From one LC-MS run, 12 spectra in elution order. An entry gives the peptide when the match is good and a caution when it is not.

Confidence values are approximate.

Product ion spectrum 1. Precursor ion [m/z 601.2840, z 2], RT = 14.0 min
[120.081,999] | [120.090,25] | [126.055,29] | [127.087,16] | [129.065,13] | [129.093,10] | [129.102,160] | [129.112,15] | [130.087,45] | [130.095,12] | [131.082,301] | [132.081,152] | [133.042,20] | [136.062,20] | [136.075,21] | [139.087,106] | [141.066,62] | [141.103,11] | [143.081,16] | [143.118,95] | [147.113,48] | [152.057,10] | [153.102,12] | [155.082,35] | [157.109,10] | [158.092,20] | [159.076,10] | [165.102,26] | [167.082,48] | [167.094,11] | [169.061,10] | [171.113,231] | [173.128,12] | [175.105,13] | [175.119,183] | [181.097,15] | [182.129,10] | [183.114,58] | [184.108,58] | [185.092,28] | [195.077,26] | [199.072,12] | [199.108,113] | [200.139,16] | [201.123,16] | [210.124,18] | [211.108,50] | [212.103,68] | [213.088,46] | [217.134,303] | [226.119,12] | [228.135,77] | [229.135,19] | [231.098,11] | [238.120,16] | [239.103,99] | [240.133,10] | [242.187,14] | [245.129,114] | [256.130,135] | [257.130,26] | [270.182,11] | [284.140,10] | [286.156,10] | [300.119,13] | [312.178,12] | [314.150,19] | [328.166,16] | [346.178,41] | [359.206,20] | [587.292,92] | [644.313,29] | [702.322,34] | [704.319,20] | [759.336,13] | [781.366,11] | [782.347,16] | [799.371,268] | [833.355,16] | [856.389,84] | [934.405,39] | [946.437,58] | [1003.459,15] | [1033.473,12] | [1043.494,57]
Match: [+57.0215]-TPFPDSSTHR
Match confidence: likely
Neutral mass: 1200.553 Da
Assignments: F immonium = 120.081; a1 = 131.082; y1-H2O = 157.109; y1-NH3 = 158.092; b1 = 159.076; y1 = 175.119; PD-CO internal = 185.092; PD internal = 213.088; PF-CO internal = 217.134; a2 = 228.135; b2-H2O = 238.120; PF internal = 245.129; b2 = 256.130; PDS internal = 300.119; y2 = 312.178; y5 = 587.292; y7-H2O = 781.366; y7-NH3 = 782.347; y7 = 799.371; y8 = 946.437; y9 = 1043.494

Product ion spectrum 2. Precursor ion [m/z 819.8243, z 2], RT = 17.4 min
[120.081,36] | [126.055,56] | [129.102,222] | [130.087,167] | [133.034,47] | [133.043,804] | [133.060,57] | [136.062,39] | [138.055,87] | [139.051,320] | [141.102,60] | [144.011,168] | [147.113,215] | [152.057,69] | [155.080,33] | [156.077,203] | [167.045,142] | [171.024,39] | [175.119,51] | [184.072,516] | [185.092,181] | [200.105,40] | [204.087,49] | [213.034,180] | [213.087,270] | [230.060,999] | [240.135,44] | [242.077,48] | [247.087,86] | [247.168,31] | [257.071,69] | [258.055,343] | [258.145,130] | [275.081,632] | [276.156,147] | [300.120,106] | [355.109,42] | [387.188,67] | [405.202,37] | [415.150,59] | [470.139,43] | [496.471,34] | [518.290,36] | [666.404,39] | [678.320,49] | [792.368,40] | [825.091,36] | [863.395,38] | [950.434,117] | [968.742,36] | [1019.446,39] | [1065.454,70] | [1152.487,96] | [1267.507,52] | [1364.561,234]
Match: C[+57.0215]NPDSN[+0.9840]SANC[+57.0215]LEEK
Match confidence: confident
Theoretical neutral mass: 1637.6298 Da
Protein: Serglycin (SRGN, P10124)
Organism: Homo sapiens
Neutral mass: 1637.634 Da
Assignments: y1-H2O = 129.102; y1-NH3 = 130.087; a1 = 133.043; y1 = 147.113; PD-CO internal = 185.092; PD internal = 213.087; a2 = 247.087; b2-H2O = 257.071; b2-NH3 = 258.055; y2-H2O = 258.145; b2 = 275.081; y2 = 276.156; PDS internal = 300.120; b3-NH3 = 355.109; y3-H2O = 387.188; y3 = 405.202; PDSN[+0.9840] internal = 415.150; b4-NH3 = 470.139; y4 = 518.290; y5 = 678.320; y6 = 792.368; y7 = 863.395; y8 = 950.434; y9 = 1065.454; y10 = 1152.487; y11 = 1267.507; y12 = 1364.561

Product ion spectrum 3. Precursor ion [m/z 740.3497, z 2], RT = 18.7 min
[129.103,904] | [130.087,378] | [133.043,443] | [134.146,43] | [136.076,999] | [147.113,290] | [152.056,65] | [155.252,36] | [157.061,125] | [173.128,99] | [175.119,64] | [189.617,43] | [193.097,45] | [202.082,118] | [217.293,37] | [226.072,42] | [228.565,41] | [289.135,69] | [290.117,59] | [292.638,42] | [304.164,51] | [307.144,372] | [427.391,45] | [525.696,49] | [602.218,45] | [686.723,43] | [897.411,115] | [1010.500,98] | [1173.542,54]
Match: [+57.0215]-GSPRPTEDLYC[+57.0215]K
Match confidence: unlikely
Neutral mass: 1478.685 Da
Assignments: y1-H2O = 129.103; y1-NH3 = 130.087; C(cam) immonium = 133.043; Y immonium = 136.076; y1 = 147.113; b2 = 202.082; y2-H2O = 289.135; y2-NH3 = 290.117; y2 = 307.144; b8 = 897.411; b9 = 1010.500; b10 = 1173.542

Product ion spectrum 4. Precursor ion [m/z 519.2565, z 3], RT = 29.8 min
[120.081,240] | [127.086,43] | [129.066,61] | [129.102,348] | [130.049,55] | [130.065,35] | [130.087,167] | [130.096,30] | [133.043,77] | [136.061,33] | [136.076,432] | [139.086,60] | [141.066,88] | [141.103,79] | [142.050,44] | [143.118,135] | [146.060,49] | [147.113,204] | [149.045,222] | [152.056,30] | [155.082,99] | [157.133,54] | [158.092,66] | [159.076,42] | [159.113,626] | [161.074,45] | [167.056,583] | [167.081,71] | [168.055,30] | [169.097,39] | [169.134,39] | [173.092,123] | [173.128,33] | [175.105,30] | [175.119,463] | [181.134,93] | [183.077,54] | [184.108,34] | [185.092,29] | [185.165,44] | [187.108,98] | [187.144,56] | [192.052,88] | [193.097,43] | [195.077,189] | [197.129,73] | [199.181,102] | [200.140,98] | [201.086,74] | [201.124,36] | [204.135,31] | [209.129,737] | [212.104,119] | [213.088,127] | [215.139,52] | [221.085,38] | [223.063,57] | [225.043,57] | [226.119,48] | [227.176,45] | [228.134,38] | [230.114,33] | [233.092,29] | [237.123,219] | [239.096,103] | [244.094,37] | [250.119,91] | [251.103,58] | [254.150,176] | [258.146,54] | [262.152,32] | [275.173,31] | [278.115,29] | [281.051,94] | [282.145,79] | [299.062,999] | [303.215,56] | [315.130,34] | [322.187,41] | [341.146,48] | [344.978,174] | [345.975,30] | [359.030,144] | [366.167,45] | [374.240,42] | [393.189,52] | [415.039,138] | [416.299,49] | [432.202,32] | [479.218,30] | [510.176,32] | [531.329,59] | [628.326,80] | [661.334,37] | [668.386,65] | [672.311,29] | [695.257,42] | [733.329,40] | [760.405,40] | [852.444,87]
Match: no confident match
Neutral mass: 1554.748 Da

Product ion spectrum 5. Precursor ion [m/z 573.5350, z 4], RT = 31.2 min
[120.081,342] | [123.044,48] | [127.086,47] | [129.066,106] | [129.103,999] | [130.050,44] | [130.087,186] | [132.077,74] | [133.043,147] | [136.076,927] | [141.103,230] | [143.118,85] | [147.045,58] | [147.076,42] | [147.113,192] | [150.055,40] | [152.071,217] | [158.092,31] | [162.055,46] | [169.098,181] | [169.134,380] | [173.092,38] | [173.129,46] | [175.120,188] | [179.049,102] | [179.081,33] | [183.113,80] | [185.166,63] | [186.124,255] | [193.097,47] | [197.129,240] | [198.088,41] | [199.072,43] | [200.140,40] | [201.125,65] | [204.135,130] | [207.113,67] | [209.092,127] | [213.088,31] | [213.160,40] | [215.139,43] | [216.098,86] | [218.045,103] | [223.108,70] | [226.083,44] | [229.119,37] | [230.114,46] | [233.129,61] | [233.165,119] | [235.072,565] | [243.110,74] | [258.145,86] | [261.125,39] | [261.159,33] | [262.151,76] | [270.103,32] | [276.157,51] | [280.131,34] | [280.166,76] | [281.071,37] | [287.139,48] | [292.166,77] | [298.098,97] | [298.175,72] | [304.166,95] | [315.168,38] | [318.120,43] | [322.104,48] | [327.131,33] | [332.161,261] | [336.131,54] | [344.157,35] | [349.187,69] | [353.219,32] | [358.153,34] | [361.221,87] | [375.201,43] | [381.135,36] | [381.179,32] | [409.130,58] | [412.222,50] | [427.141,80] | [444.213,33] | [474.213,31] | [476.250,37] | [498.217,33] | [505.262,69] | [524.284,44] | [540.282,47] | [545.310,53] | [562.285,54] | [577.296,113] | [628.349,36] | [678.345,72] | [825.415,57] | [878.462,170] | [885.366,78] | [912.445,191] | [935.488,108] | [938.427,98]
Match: [+57.0215]-YKPVTNQVEC[+57.0215]HPYLTQEK
Match confidence: unlikely
Neutral mass: 2290.111 Da
Assignments: y1-H2O = 129.103; y1-NH3 = 130.087; C(cam) immonium = 133.043; Y immonium = 136.076; y1 = 147.113; a1 = 193.097; y2-H2O = 258.145; y2 = 276.157; PVT-H2O internal = 280.166; PVT internal = 298.175; b5-NH3(2+) = 315.168; b2-NH3 = 332.161; TNQ internal = 344.157; b2 = 349.187; EC[+57.0215]H-H2O internal = 409.130; PVTN internal = 412.222; EC[+57.0215]H internal = 427.141; y4 = 505.262; PVTNQ internal = 540.282; b4 = 545.310; b5-H2O = 628.349; y7 = 878.462

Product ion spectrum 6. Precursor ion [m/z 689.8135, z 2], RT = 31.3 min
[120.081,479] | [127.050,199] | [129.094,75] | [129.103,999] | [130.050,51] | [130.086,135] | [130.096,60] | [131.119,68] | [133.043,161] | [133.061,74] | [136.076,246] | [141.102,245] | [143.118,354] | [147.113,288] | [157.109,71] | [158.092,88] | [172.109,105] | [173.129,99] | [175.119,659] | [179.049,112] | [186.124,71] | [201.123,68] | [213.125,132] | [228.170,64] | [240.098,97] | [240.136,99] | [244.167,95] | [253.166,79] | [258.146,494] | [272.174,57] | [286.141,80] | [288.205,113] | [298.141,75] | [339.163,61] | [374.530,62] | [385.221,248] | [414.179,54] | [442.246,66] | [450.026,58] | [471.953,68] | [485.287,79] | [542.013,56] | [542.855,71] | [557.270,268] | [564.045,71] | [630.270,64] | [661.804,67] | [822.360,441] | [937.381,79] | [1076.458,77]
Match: [+57.0215]-DIRDPNFC[+57.0215]ER
Match confidence: unlikely
Also possible: D[+57.0215]IRDPNFC[+57.0215]ER (unlikely)
Positional isomers that this scan does not fully resolve.
Neutral mass: 1377.612 Da
Assignments for the first candidate: F immonium = 120.081; C(cam) immonium = 133.043; y1-H2O = 157.109; y1-NH3 = 158.092; y1 = 175.119; a2 = 258.146; b2 = 286.141; IRD internal = 385.221; b3 = 442.246; b4 = 557.270; y6 = 822.360; y7 = 937.381; y8-NH3 = 1076.458

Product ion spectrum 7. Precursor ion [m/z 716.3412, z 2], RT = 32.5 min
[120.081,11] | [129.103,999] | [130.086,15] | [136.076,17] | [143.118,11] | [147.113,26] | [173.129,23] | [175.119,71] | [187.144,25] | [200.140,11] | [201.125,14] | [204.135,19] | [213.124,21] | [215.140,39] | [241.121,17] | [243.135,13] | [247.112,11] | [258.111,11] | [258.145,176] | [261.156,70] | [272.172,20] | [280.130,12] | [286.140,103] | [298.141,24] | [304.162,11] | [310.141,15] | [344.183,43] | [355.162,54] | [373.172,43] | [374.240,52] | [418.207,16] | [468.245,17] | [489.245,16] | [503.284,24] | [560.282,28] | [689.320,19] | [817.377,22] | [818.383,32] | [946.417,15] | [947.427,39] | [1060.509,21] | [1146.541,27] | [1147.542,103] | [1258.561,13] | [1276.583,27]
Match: [+57.0215]-VESLEQEAANER
Match confidence: likely
Neutral mass: 1430.668 Da
Assignments: a1 = 129.103; SL-CO internal = 173.129; y1 = 175.119; SL internal = 201.125; LE-CO internal = 215.140; LE internal = 243.135; EQ internal = 258.111; a2 = 258.145; b2 = 286.140; y2 = 304.162; b3-H2O = 355.162; b3 = 373.172; y3 = 418.207; b4-H2O = 468.245; y4 = 489.245; y5 = 560.282; y6 = 689.320; y7 = 817.377; y8 = 946.417; y10 = 1146.541; y11-NH3 = 1258.561

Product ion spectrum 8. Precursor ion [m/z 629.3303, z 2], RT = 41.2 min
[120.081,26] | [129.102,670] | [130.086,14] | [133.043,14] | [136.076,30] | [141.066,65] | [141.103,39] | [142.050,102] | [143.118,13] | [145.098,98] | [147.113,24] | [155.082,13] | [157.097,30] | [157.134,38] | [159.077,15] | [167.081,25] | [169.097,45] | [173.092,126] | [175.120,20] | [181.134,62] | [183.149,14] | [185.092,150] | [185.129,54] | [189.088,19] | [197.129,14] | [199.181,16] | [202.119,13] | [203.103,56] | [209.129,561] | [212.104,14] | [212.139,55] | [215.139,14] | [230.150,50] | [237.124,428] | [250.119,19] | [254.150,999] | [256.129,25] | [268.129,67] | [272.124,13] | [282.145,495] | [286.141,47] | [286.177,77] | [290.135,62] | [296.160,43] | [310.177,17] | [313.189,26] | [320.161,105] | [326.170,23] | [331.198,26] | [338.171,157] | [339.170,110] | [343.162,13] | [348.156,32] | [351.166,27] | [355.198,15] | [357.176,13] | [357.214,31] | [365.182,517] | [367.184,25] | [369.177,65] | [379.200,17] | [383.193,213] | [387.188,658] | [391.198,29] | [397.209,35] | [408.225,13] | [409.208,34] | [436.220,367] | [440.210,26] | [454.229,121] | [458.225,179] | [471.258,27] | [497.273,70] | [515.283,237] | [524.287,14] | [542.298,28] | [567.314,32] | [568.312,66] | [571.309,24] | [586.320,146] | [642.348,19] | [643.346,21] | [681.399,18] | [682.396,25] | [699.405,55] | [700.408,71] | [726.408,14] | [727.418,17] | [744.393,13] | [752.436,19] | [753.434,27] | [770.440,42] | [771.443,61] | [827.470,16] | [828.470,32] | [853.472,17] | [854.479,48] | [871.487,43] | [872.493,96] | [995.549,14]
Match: unidentified
Neutral mass: 1256.646 Da

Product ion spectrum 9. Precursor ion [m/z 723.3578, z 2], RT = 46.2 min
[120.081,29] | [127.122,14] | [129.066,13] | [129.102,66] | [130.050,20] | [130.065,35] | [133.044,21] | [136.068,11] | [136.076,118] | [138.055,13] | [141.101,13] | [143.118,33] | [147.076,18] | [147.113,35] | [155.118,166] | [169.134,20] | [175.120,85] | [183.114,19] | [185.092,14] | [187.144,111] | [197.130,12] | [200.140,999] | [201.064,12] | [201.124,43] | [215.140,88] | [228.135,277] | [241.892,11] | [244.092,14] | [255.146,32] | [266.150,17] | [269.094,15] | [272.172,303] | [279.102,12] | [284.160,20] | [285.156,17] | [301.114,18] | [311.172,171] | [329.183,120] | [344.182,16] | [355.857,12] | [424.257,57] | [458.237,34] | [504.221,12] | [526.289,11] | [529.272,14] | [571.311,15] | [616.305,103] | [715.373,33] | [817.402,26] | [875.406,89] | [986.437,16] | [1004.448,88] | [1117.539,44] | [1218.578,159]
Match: [+57.0215]-AVTLEC[+57.0215]VSAGEPR
Match confidence: probable
Theoretical neutral mass: 1444.6980 Da
Protein: Basement membrane-specific heparan sulfate proteoglycan core protein (HSPG2, P98160)
Organism: Homo sapiens
Neutral mass: 1444.701 Da
Assignments: b1 = 129.066; C(cam) immonium = 133.044; y1 = 175.120; VT-H2O internal = 183.114; TL-CO internal = 187.144; TL-H2O internal = 197.130; a2 = 200.140; VT internal = 201.124; TL internal = 215.140; b2 = 228.135; y2-NH3 = 255.146; y2 = 272.172; b3-H2O = 311.172; b3 = 329.183; TLE internal = 344.182; b4-H2O = 424.257; y4 = 458.237; y5 = 529.272; b5 = 571.311; y6 = 616.305; y7 = 715.373; y8 = 875.406; y9-H2O = 986.437; y9 = 1004.448; y10 = 1117.539; y11 = 1218.578

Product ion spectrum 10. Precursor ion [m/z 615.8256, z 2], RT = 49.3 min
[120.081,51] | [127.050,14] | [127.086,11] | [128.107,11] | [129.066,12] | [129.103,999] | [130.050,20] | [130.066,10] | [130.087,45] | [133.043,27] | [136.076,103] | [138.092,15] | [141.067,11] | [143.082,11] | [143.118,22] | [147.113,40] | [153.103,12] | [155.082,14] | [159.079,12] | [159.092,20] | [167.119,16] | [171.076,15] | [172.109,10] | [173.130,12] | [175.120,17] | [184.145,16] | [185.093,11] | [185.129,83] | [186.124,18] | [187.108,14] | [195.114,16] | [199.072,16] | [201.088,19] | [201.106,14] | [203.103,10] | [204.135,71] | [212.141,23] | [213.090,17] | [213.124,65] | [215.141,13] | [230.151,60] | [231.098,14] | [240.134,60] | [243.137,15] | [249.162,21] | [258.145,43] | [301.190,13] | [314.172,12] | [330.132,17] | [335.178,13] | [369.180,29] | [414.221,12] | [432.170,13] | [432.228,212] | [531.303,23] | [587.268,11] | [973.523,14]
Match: [+57.0215]-VTEAEIVPMGK
Match confidence: likely
Neutral mass: 1229.637 Da
Assignments: a1 = 129.103; y1-NH3 = 130.087; y1 = 147.113; y2-H2O = 186.124; y2-NH3 = 187.108; EA internal = 201.088; TE-CO internal = 203.103; y2 = 204.135; TE-H2O internal = 213.090; EI-CO internal = 215.141; a2 = 230.151; TE internal = 231.098; b2-H2O = 240.134; EI internal = 243.137; b2 = 258.145; AEI internal = 314.172; EAE internal = 330.132; y3 = 335.178; b3-H2O = 369.180; y8-NH3(2+) = 414.221; y4 = 432.228; y5 = 531.303; b5 = 587.268

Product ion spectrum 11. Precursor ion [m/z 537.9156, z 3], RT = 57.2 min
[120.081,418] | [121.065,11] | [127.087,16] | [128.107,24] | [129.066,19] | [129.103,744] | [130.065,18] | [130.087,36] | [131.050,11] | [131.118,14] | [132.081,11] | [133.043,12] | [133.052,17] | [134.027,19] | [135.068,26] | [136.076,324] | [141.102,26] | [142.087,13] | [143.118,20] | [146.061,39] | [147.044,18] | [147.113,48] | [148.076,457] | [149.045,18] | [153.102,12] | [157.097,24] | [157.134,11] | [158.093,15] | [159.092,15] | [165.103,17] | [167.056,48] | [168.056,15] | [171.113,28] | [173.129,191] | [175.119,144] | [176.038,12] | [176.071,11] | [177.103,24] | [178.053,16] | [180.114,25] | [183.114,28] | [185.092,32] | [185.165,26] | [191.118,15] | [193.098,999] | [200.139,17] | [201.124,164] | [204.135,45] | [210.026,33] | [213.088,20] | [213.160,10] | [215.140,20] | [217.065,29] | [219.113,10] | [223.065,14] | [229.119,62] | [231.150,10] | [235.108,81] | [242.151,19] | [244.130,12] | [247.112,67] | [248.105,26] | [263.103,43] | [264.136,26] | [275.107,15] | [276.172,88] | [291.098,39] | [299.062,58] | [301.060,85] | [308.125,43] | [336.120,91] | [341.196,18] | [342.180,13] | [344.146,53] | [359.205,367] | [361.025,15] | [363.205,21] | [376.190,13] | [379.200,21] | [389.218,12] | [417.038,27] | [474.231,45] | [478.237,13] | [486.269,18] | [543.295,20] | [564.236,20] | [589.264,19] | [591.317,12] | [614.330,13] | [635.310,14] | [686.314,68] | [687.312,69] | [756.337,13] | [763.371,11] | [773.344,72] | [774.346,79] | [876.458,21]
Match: [+57.0215]-YDLDFKSPDDPSR
Match confidence: likely
Also possible: YD[+57.0215]LDFKSPDDPSR (unlikely)
Positional isomers that this scan does not fully resolve.
Neutral mass: 1610.725 Da
Assignments for the first candidate: F immonium = 120.081; Y immonium = 136.076; SP-CO internal = 157.097; y1-NH3 = 158.093; y1 = 175.119; SP internal = 185.092; a1 = 193.098; DL-CO internal = 201.124; PD internal = 213.088; DL internal = 229.119; DF-CO internal = 235.108; DF internal = 263.103; FK internal = 276.172; a2 = 308.125; b2 = 336.120; y3-H2O = 341.196; y3-NH3 = 342.180; DLD internal = 344.146; y3 = 359.205; FKS internal = 363.205; LDF internal = 376.190; y4 = 474.231; b4 = 564.236; y5 = 589.264; y6 = 686.314; y7 = 773.344

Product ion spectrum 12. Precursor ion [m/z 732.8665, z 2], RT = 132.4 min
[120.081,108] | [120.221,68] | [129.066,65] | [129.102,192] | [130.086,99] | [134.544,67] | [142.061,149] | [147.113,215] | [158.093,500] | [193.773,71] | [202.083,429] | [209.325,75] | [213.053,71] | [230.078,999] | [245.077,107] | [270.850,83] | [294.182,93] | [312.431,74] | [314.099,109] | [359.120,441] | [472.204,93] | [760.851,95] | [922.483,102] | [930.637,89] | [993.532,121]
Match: [+57.0215]-GDELADSALEIFK
Match confidence: likely
Neutral mass: 1463.718 Da
Assignments: F immonium = 120.081; y1-H2O = 129.102; y1-NH3 = 130.086; y1 = 147.113; a2 = 202.083; b2 = 230.078; DE internal = 245.077; y2 = 294.182; b3 = 359.120; b4 = 472.204; y8 = 922.483; y9 = 993.532

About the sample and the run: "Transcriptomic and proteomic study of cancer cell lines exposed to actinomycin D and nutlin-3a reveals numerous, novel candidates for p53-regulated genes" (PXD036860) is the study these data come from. Sample source (organism): Homo sapiens. Recorded for this sample: strain: A549; time: 48 h; medium: DMEM + 10% FBS 24 h, then serum-free DMEM 24 h. The protein sample was treated with trypsin for digestion. Fragment spectra were generated by HCD and measured on Q Exactive.